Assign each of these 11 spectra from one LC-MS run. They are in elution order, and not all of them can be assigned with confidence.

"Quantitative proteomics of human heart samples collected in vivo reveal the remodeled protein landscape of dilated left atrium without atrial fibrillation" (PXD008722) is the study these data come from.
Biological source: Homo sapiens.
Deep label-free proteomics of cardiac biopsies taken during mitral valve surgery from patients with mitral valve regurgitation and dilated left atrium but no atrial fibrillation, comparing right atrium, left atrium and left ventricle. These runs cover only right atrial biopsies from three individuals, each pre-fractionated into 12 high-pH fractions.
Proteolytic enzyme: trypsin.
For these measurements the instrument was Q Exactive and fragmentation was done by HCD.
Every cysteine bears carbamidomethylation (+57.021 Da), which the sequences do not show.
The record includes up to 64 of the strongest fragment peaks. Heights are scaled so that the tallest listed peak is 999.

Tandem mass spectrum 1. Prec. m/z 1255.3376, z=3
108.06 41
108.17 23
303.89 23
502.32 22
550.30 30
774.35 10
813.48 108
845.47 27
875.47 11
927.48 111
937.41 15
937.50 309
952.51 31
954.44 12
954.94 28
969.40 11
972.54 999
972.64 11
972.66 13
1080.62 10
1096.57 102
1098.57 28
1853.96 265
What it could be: unknown

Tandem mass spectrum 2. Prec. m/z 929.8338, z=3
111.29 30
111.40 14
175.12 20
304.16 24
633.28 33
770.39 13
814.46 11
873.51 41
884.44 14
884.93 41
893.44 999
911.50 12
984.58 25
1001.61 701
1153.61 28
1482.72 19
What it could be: none found

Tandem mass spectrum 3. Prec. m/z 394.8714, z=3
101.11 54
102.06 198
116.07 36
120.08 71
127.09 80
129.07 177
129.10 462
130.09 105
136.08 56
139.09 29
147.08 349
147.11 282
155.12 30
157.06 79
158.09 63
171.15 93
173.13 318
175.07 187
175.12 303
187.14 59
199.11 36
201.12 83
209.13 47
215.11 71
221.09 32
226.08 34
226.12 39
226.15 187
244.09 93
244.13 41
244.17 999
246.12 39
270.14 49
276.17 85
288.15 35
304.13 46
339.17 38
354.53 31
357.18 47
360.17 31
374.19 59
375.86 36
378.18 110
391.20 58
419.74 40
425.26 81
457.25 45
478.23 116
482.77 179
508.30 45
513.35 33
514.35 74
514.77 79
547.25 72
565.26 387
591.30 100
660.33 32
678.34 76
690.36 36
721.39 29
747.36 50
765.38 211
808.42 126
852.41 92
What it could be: no peptide assigned

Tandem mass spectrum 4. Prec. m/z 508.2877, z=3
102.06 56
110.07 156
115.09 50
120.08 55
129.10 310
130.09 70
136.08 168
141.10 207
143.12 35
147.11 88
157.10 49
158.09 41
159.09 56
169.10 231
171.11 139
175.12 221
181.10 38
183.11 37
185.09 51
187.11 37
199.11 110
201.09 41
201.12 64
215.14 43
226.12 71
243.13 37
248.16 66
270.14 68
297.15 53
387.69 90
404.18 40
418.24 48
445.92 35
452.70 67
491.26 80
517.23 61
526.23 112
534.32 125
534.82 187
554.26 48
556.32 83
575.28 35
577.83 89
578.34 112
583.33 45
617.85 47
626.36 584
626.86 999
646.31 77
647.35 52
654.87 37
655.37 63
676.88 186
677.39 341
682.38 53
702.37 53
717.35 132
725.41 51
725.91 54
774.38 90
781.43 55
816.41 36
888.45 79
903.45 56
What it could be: no confident match

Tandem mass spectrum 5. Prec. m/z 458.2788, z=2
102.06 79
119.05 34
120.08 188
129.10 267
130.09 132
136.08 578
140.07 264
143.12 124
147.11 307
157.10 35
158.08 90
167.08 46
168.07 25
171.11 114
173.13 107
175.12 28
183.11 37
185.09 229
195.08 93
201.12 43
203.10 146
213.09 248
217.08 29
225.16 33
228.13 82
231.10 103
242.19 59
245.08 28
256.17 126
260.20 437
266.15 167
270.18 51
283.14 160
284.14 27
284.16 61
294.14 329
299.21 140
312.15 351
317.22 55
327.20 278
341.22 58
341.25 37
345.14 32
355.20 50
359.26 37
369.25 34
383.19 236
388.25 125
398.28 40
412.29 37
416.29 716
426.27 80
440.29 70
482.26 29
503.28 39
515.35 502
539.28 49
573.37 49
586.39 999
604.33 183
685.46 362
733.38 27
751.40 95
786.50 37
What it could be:
1. ESILGGVLK | 95%
Fragment ions:
102.06  a1
129.10  y1-H2O
130.09  y1-NH3
147.11  y1
217.08  b2
228.13  LGG internal
242.19  y2-H2O
260.20  y2
270.18  GVL internal
312.15  b3-H2O
327.20  LGGV internal
341.22  ILGG internal
341.25  y3-H2O
359.26  y3
398.28  y4-H2O
416.29  y4
482.26  b5-H2O
539.28  b6-H2O
586.39  y6
786.50  y8

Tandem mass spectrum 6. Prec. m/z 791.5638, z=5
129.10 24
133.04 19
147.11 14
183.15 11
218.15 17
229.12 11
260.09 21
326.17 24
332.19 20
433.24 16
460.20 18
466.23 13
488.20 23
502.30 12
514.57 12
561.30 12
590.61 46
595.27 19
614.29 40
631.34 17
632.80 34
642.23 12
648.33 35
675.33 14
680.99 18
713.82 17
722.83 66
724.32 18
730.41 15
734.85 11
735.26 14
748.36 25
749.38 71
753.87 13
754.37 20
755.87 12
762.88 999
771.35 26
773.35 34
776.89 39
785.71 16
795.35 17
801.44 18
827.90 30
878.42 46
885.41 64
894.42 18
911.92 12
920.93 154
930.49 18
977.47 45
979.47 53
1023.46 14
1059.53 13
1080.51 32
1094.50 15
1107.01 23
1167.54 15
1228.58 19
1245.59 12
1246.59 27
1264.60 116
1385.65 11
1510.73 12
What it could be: unidentified

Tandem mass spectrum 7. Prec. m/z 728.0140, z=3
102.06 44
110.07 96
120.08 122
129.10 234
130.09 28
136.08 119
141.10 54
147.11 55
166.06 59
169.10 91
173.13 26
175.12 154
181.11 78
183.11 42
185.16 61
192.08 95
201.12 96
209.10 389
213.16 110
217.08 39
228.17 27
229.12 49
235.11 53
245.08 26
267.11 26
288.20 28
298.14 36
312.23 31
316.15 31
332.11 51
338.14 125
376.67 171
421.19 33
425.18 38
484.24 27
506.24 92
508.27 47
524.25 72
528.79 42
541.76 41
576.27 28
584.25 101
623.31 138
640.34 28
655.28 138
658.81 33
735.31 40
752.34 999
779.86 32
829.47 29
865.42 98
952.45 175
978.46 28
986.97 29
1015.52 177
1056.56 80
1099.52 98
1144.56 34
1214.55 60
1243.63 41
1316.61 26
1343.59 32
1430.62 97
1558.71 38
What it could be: unknown

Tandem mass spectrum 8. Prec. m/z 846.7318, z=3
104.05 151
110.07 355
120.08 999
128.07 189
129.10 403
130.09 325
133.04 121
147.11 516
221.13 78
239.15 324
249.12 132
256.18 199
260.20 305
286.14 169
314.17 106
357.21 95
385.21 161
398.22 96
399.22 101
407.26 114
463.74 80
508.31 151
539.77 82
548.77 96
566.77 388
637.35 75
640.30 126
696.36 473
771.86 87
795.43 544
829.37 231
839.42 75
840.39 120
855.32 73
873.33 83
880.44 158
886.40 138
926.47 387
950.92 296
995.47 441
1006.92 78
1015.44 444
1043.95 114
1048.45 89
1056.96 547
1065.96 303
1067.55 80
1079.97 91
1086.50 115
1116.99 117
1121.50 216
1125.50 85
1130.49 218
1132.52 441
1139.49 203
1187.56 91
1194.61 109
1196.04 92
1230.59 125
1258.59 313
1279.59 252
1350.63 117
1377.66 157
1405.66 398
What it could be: unknown

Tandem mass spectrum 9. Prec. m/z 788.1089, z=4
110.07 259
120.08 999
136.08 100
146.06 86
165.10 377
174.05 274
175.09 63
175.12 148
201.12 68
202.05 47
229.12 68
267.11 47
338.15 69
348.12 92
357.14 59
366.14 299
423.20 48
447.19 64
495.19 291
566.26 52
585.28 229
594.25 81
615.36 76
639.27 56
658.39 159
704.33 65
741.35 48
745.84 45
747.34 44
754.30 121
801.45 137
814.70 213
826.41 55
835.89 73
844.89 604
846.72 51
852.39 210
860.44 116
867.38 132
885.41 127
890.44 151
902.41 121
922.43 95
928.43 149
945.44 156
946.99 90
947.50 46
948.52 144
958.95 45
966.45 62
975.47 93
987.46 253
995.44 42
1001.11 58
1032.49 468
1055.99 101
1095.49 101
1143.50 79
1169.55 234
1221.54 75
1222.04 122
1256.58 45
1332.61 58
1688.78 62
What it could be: no peptide assigned

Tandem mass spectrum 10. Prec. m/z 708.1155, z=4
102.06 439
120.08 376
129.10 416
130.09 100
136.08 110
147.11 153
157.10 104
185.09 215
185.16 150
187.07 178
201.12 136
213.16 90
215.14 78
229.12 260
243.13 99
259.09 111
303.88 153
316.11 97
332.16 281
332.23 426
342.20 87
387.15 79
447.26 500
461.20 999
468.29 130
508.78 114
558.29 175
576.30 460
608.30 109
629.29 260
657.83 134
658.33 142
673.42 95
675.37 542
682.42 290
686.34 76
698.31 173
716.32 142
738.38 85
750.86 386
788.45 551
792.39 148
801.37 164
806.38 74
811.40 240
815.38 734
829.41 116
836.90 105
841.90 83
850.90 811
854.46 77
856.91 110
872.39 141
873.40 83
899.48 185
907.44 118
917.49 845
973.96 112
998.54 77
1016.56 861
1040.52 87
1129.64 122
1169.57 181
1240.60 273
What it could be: unassigned

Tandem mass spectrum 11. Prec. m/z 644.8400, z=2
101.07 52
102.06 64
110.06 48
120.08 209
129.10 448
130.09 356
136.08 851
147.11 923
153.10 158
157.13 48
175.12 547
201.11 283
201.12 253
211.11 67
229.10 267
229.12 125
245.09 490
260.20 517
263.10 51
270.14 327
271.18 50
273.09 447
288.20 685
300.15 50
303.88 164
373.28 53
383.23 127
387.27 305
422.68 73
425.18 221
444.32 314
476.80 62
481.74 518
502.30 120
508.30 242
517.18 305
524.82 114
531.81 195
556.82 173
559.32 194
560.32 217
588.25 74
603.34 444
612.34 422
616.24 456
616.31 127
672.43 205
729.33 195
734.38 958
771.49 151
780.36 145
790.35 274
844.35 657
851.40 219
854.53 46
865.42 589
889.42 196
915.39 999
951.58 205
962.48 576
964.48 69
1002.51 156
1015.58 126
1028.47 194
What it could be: no reliable match